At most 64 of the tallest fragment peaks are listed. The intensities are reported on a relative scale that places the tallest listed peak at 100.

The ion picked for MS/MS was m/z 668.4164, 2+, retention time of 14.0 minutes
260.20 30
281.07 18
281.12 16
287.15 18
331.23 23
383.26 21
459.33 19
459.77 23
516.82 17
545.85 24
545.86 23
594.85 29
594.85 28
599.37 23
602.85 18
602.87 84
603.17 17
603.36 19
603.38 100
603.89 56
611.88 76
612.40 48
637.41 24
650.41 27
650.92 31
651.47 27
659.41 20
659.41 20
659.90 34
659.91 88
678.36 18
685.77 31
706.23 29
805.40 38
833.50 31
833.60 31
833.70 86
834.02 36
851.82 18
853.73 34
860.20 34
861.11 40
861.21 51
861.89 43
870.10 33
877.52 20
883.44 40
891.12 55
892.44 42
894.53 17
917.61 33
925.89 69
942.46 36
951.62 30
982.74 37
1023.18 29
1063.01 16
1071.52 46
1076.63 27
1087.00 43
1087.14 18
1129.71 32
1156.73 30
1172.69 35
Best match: NFLFRKAKAKL (90%)
Modifications: none | Monoisotopic mass: 1334.8187 Da | Precursor error: -0.3 ppm | Share of listed intensity explained: 19% | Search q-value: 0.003 | Protein match: Enoyl-CoA delta isomerase 3, peroxisomal (Eci3, Q78JN3) | Residues: 307-317 | Species: Mus musculus | Observed mass: 1334.818 Da | Residues whose order the peaks leave open: N1-R5, K6-A7
Labelled peaks:
y2: 260.20
y3: 331.23
y4: 459.33
b5: 678.36
b7: 877.52
b9: 1076.63
b10^2: 602.87
p-H2O^2: 659.41
p-NH3^2: 659.91
b10^2+i: 603.38

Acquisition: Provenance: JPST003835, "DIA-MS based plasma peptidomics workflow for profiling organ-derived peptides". Organism(s): Mus musculus. Experimental condition: material: kidney; extract: endogenous peptide extract. Sample preparation did not include digestion with a protease. The measurements were made on timsTOF HT.